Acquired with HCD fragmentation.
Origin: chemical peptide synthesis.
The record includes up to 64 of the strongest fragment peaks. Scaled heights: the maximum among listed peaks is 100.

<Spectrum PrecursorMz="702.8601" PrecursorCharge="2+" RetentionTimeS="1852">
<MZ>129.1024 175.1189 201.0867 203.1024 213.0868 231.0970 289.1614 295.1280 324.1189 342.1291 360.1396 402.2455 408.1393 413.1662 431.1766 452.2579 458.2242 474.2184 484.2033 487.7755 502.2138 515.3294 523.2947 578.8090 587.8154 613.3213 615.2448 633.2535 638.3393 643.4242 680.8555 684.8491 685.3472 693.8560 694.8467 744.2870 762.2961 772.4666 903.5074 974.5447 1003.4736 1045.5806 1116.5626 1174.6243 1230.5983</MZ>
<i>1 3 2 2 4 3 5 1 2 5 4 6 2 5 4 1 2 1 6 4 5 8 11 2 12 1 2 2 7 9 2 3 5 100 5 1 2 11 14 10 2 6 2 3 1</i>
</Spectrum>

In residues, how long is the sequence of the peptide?
It has 12 residues.

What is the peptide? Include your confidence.
ETEAAMEKLINR (almost certain, 99%)

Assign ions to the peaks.
175.12  y1+
201.09  int EA
203.10  a2+
213.09  b2-H2O+
231.10  b2+
289.16  y2+
342.13  b3-H2O+
360.14  b3+
402.25  y3+
413.17  b4-H2O+
431.18  b4+
452.26  y7++
474.22  a5+
484.20  b5-H2O+
487.78  y8++
502.21  b5+
515.33  y4+
523.29  y9++
578.81  y10-H2O++
587.82  y10++
615.24  b6-H2O+
633.25  b6+
638.34  y11++
643.42  y5+
693.86  precursor-H2O++
744.29  b7-H2O+
762.30  b7+
772.47  y6+
903.51  y7+
974.54  y8+
1003.47  b9+
1045.58  y9+
1116.56  b10+
1174.62  y10+
1230.60  b11+

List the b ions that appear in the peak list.
b2, b3, b4, b5, b6, b7, b9, b10 and b11.

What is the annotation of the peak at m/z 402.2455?
The peak at m/z 402.2455 is y3+: the last 3 residues (INR), charge 1+.

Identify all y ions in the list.
y1, y2, y3, y4, y5, y6, y7, y8, y9, y10 and y11.